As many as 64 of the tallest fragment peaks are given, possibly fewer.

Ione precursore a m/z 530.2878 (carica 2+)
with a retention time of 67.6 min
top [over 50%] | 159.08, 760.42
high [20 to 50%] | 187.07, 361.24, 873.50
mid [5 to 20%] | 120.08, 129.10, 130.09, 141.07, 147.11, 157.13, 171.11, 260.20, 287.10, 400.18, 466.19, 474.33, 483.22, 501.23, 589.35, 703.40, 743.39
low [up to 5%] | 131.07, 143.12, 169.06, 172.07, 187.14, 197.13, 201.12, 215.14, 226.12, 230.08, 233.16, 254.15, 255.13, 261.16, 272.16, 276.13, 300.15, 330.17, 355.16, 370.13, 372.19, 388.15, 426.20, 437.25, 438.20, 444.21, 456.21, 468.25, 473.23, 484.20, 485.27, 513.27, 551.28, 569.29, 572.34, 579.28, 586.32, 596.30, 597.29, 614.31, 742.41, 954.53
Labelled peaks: 129.10 (y1-H2O), 130.09 (y1-NH3), 143.12 (int(LG-CO)), 147.11 (y1), 159.08 (a2), 169.06 (b2-H2O), 171.11 (int(LG)), 172.07 (int(GN)), 187.07 (b2), 187.14 (int(IT-CO)), 197.13 (int(IT-H2O)), 215.14 (int(IT)), 230.08 (int(ND)), 260.20 (y2), 272.16 (a3), 287.10 (int(GND)), 300.15 (b3), 330.17 (int(DIT)), 361.24 (y3), 400.18 (int(LGND)), 437.25 (y8^2), 444.21 (int(NDIT)), 474.33 (y4), 589.35 (y5), 703.40 (y6), 742.41 (y7-H2O), 743.39 (y7-NH3), 760.42 (y7), 873.50 (y8)
Hits: {"DALGNDITLK": "high, 99%"}
Mods: none
Elemental formula: C45H78N12O17
Matched intensity: 77%
Backbone bonds with an ion: 8 of 9
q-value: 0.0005
Source protein: plastoquinol--plastocyanin reductase (AXG93_3384s1660, A0A176WH77)
Measured neutral mass: 1058.561 Da
Order taken from the database: D1-A2

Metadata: Organism(s): Marchantia polymorpha. The proteins had been digested by trypsin. Acquisition: HCD on Orbitrap Exploris 480.